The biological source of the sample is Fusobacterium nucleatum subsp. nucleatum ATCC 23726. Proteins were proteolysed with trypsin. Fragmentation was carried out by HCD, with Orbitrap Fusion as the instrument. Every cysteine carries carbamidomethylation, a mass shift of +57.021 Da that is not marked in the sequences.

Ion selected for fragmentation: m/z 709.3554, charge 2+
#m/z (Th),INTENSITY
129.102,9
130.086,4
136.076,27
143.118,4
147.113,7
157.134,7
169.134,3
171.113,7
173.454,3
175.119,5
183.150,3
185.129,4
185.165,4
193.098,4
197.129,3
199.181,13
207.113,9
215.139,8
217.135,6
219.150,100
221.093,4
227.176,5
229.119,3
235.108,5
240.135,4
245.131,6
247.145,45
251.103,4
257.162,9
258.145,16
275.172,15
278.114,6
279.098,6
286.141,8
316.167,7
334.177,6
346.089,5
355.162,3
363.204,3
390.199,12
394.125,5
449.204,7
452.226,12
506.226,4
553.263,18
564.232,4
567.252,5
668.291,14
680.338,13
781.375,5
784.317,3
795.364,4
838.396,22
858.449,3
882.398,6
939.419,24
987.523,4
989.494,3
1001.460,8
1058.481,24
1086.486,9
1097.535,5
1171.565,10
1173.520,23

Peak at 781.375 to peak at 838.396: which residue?
gap=57.021; residue=glycine (G); residue mass=57.021

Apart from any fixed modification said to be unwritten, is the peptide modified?
None to report.

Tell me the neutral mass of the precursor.
Computed: 1416.696 Da. Method: (m/z − 1.00728) × 2.

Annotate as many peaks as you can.
129.102 [y1-H2O+] | 130.086 [y1-NH3+] | 136.076 [immonium Y] | 143.118 [internal IG-CO] | 147.113 [y1+] | 171.113 [internal IG] | 193.098 [internal GY-CO] | 219.150 [a2+] | 221.093 [internal GY] | 229.119 [internal LD] | 247.145 [b2+] | 251.103 [internal DY-CO] | 257.162 [y2-H2O+] | 258.145 [y2-NH3+] | 275.172 [y2+] | 278.114 [internal GYG] | 279.098 [internal DY] | 286.141 [internal GLD] | 390.199 [y3+] | 394.125 [internal DYD] | 449.204 [internal YGLD] | 553.263 [y4+] | 668.291 [y5+] | 781.375 [y6+] | 838.396 [y7+] | 1001.460 [y8+] | 1058.481 [y9+] | 1171.565 [y10+]

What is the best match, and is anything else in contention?
FVIGYGLDYDQK (secure, 99%)
Another precursor seems to contribute: VFSFGSDLDNYR (2+), giving 175.119 [y1+] | 334.177 [b3+] | 452.226 [y3+] | 567.252 [y4+] | 680.338 [y5+] | 795.364 [y6+] | 882.398 [y7+] | 939.419 [y8+] | 1086.486 [y9+] | 1173.520 [y10+]